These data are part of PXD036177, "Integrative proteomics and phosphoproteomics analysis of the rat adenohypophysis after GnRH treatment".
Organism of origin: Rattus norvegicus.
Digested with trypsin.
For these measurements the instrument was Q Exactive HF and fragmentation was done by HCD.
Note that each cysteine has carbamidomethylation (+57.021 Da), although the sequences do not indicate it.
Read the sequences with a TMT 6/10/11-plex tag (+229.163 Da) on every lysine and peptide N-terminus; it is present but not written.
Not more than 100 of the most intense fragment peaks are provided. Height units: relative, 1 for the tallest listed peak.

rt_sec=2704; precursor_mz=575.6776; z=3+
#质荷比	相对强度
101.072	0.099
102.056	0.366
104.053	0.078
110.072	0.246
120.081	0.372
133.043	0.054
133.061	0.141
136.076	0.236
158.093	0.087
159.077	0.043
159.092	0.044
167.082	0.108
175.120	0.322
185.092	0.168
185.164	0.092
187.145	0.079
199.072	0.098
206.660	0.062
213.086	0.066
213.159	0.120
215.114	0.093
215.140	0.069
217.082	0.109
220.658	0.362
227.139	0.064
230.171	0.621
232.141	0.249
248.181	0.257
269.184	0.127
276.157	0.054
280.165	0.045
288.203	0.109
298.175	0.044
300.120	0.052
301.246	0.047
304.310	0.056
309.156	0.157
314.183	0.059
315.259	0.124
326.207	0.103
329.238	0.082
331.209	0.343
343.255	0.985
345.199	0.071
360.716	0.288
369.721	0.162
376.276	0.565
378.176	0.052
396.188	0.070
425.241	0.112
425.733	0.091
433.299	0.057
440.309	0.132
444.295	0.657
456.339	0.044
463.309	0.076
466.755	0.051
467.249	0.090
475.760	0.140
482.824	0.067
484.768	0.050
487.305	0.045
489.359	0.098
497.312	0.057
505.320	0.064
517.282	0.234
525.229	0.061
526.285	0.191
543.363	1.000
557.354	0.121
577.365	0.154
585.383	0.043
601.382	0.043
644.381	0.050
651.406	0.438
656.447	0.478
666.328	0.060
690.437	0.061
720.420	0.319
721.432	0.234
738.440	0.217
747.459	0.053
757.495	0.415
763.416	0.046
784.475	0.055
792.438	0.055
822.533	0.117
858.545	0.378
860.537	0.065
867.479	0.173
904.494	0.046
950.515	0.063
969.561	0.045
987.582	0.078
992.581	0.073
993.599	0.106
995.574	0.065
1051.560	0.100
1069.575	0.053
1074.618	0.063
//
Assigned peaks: 175.12 y1+ +R | 232.14 y2+ +G | 331.21 y3+ +V | 444.30 y4+ +L | 543.36 y5+ +V | 656.45 y6+ +L | 757.50 y7+ +T | 858.55 y8+ +T | 987.58 y9+ +E | 1074.62 y10+ +S | 343.26 b1+ +I | 440.31 b2+ +P | 651.41 b4+ +PN | 738.44 b5+ +S | 867.48 b6+ +E | 1069.58 b8+ +TT | 158.09 y1-NH3+ | 215.11 y2-NH3+ | 314.18 y3-NH3+ | 720.42 b5-H2O+ | 950.52 b7-H2O+ | 1051.56 b8-H2O+ | 315.26 a1+ | 185.16 internal LV-CO | 187.15 internal TL-CO | 199.07 internal SE-H2O | 213.16 internal LV | 215.14 internal TL | 217.08 internal SE | 309.16 internal PPN | 396.19 internal PPNS | 525.23 internal PPNSE | 102.06 E immonium | 230.17 intact tag
Ranking:
- IPPNSETTLVLVGR - very strong
Formula: C74[13C]4H134N19[15N]O23; Precursor error: +4.3 ppm; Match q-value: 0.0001; Protein: Band 3 anion transport protein (Slc4a1, P23562); Location: 233-246; Species: Rattus norvegicus; Measured neutral mass: 1724.011 Da; Order not shown by the fragments: P3-N4